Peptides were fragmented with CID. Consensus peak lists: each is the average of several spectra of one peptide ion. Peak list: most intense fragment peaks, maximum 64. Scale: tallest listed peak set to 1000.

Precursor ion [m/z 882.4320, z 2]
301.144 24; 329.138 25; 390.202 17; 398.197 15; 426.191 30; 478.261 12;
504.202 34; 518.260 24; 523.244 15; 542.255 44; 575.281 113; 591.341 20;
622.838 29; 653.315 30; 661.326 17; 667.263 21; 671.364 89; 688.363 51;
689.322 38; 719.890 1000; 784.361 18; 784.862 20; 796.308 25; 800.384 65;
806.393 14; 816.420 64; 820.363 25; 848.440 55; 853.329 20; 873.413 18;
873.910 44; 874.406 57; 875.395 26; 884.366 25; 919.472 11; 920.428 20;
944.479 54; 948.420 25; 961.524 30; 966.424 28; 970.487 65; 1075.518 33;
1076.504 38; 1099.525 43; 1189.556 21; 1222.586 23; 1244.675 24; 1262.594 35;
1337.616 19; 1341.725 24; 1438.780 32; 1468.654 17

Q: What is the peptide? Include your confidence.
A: PVVMDFMQQIGQTNR
Confidence: 99%

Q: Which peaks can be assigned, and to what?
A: {"390.202": "y3+ +TNR", "518.260": "y4+ +Q", "575.281": "y5+ +G", "688.363": "y6+ +I", "816.420": "y7+ +Q", "944.479": "y8+ +Q", "1075.518": "y9+ +M", "1222.586": "y10+ +F", "1337.616": "y11+ +D", "1468.654": "y12+ +M", "784.361": "y13++ +V", "542.255": "b5+", "689.322": "b6+ +F", "820.363": "b7+ +M", "948.420": "b8+ +Q", "1189.556": "b10+ +QI", "661.326": "a6+", "920.428": "a8+", "873.413": "prec-H2O++", "873.910": "prec-NH3++", "784.862": "y13++ 13C", "874.406": "prec-NH3++ 13C", "1076.504": "y9+ 13C"}

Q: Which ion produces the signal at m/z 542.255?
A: m/z 542.255 is identified as b5+, representing the first 5 residues (PVVMD), charge 1+.

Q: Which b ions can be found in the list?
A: b5, b6, b7, b8 and b10.

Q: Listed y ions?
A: y3, y4, y5, y6, y7, y8, y9, y10, y11, y12 and y13.